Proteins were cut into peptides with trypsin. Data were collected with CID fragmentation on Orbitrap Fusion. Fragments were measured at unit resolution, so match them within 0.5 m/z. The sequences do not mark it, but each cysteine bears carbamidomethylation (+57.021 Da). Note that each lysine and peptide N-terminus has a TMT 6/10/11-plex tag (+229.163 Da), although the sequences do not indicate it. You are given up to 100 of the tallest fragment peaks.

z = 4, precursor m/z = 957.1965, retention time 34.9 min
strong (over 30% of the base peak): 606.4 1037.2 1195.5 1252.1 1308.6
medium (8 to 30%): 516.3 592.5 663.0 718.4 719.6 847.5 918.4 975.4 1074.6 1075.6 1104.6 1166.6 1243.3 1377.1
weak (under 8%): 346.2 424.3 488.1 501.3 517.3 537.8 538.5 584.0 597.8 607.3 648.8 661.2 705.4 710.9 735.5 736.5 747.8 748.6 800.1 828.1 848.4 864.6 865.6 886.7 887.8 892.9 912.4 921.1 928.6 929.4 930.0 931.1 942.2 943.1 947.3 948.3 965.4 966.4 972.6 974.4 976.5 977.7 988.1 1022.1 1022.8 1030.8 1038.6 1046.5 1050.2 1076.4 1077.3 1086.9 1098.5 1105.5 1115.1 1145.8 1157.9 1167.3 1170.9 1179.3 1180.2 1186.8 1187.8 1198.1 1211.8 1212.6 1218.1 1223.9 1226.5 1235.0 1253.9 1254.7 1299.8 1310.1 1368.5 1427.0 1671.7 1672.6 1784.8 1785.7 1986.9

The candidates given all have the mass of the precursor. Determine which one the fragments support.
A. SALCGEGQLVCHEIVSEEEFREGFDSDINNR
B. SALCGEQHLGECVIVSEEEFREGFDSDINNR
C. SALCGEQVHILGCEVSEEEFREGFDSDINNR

Option: C; peptide: SALCGEQVHILGCEVSEEEFREGFDSDINNR. b and y ions matched: 29 for A, 28 for B and 37 for C.

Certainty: 99%
Labelled peaks:
b(3): 501.3
y(4): 516.3
y(4) 13C: 517.3
b(9)^2+: 606.4
b(4): 661.2
b(10)^2+: 663.0
y(6) or b(5): 718.4
b(11)^2+: 719.6
y(12)^2+: 735.5
b(12)^2+: 747.8
y(13)^2+: 800.1
b(6): 847.5
b(6) 13C: 848.4
y(14)^2+: 864.6
y(23)^3+: 918.4
b(15)^2+: 942.2
y(16)^2+: 972.6
b(7): 975.4
y(17)^2+: 1022.1
y(26)^3+ or b(25)^3+: 1037.2
b(8): 1074.6
b(8) 13C: 1075.6
b(27)^3+: 1104.6
y(10) or y(19)^2+: 1166.6
b(19)^2+: 1179.3
y(20)^2+: 1195.5
y(21)-NH3^2+ or b(20)-H2O^2+: 1243.3
y(22)^2+: 1308.6